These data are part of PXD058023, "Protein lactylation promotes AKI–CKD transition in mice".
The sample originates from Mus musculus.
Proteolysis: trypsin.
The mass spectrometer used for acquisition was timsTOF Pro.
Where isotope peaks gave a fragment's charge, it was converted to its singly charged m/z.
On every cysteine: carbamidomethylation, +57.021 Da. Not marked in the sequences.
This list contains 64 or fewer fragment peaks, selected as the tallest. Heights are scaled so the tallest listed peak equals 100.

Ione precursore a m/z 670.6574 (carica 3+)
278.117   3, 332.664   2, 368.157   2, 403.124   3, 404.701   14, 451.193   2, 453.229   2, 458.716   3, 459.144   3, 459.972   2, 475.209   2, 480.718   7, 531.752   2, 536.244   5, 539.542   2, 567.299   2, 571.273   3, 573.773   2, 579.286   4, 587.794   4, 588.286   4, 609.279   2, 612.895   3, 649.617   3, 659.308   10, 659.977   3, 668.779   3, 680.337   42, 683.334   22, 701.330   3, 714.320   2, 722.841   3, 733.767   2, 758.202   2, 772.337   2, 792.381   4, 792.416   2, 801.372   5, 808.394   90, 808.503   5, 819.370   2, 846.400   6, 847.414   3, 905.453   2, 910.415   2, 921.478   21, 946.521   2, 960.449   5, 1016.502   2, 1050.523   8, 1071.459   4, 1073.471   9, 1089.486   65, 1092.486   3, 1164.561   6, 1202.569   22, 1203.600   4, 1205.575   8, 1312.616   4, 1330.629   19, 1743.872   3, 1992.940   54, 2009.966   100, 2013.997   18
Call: EHTTK(+86.04)YNEIQNDYLR
Assignment confidence: 0.90
Competing matches: -
Molecular formula: C87H132N24O31; Calculated mass: 2008.9490 Da; Mass error: +0.7 ppm; Share of listed intensity explained: 67%; Bond coverage: 8 of 14; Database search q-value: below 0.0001; Neutral mass: 2008.950 Da; Residues the ladder does not order: E1-T3, T4-K5, D12-R15
Labelled peaks: precursor = 2009.97, y6 = 808.39, b8 = 1089.49, y5 = 680.34, b9 = 1202.57, b5 = 683.33, y7 = 921.48, b10 = 1330.63, y6(2+) = 404.70, y8 = 1050.52, b6 = 846.40, y9 = 1164.56, b8-H2O(2+) = 536.24, b7 = 960.45, b10-H2O = 1312.62, b11(2+) = 722.84, b11-NH3(2+) = 714.32, b4-H2O = 451.19, b3 = 368.16